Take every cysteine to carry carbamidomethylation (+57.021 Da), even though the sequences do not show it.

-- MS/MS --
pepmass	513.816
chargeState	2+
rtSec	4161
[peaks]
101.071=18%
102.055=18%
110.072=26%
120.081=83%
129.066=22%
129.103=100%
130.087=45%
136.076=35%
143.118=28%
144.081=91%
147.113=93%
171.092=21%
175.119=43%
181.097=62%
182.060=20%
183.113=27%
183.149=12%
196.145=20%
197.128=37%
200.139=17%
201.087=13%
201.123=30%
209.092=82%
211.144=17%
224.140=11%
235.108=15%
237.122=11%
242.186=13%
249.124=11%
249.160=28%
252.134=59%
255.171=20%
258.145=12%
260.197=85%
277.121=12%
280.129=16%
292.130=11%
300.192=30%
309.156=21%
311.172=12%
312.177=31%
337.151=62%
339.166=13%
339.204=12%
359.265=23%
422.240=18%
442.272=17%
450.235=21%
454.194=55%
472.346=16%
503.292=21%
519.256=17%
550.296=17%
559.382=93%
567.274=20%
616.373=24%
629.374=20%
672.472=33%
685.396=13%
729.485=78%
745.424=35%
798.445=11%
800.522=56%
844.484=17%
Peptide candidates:
1. EPAGLSLVLK: confident
PTMs: none
Monoisotopic mass: 1025.6121 Da
Share of listed intensity explained: 43%
Cleavages seen: 8 of 9
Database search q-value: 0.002
Precursor neutral mass: 1025.617 Da
Residues the ladder does not order: E1-P2
Marked peaks:
y1 147.113
y2 260.197
y3 359.265
y4 472.346
y5 559.382
y6 672.472
y7 729.485
y8 800.522
y1-18 129.103
y1-17 130.087
y2-18 242.186
b2-18 209.092
b3-18 280.129
b4-18 337.151
b5-18 450.235
a1 102.055
internal-GLS 258.145
internal-SLV 300.192
internal-PAGL 339.204

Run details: Taxonomy: Homo sapiens. Recorded for this sample: strain: VCaP; material: prostate cancer cell line. Proteins were proteolysed with trypsin. Tandem mass spectra were obtained on Q Exactive Plus by means of HCD fragmentation.